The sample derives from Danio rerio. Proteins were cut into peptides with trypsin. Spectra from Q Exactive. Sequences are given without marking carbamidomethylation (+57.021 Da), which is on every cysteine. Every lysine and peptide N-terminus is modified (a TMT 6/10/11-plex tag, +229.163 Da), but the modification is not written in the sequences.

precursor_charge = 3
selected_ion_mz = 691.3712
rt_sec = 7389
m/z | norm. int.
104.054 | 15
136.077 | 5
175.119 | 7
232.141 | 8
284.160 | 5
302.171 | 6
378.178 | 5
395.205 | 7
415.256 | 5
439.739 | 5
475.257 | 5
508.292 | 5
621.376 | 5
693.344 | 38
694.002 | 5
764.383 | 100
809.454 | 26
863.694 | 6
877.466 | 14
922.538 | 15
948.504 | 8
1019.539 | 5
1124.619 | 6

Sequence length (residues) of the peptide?
18 residues in total.

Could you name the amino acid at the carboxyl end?
Arginine, symbol R.

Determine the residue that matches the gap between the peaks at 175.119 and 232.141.
Measured gap 57.022 versus residue mass 57.021: a match to glycine (G).

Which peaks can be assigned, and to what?
  104.054 imm(M)
  136.077 imm(Y)
  175.119 y1
  232.141 y2
  284.160 internal LST-H2O
  302.171 internal LST
  378.178 y3-NH3
  395.205 y3
  415.256 internal LSTI
  508.292 y4
  621.376 y5
  693.344 b5
  764.383 b6
  809.454 y7
  877.466 b7
  922.538 y8
  948.504 b8
  1019.539 b9
  1124.619 y10

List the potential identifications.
{"SMTSGAIAAMLSTILYGR": "almost certain"}

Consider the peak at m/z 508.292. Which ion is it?
The peak at m/z 508.292 belongs to y4, i.e. the last 4 residues (LYGR), charge 1+.

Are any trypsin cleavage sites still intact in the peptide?
Count: 0.

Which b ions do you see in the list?
b5, b6, b7, b8 and b9.

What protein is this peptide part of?
Proteasome subunit beta type-1 (psmb1, Q6DRF3), residues 106 to 123.